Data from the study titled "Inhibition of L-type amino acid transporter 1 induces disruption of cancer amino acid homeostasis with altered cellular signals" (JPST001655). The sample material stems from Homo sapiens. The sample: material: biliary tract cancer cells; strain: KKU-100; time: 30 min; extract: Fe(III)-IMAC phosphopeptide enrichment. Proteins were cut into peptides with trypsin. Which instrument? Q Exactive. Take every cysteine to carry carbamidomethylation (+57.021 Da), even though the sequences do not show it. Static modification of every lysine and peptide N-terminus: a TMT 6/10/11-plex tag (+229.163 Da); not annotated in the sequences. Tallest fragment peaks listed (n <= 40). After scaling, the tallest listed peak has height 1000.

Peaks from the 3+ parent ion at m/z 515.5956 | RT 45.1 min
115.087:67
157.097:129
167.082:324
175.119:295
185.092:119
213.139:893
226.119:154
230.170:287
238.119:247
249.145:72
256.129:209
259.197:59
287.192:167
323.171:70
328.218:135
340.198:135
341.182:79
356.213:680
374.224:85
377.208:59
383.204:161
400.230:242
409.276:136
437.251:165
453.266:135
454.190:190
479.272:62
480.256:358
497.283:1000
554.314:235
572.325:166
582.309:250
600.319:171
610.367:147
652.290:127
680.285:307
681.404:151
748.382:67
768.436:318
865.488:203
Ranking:
1) GS(+79.97)PEPSALPPQR	near certain
PTMs: phosphorylation on S2
Formula: C61[13C]4H107N17[15N]O23P
Monoisotopic mass: 1543.7599 Da
Error: +3.3 ppm
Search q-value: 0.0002
Taxon: Homo sapiens
Fragment annotation:
int PS-CO: 157.10
int PS-H2O: 167.08
y1: 175.12
int PS: 185.09
int PQ: 226.12
cleaved tag: 230.17
int PSA-H2O: 238.12
y4^2: 249.15
int PSA: 256.13
a1: 259.20
b1: 287.19
int PPQ: 323.17
b2-H3PO4: 356.21
y3-NH3: 383.20
y3: 400.23
b3-H3PO4: 453.27
b2: 454.19
y4-H2O: 479.27
y4-NH3: 480.26
y4: 497.28
b4-H3PO4: 582.31
y5: 610.37
a4: 652.29
b4: 680.29
y6: 681.40
y7: 768.44
y8: 865.49